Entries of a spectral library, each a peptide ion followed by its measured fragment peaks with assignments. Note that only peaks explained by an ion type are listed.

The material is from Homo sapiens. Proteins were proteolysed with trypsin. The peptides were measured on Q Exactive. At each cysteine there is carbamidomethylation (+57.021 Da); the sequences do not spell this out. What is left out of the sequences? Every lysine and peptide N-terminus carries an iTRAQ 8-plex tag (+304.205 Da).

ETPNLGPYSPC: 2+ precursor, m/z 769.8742
133.043	5	immonium C(cam)
136.076	6	immonium Y
179.049	45	y1
276.101	100	y2
363.134	13	y3
406.256	9	a1
434.252	19	b1
517.288	7	b2-H2O
535.301	17	b2
746.394	13	b4
831.489	6	a5
859.482	9	b5
916.503	18	b6
Reliability: 99%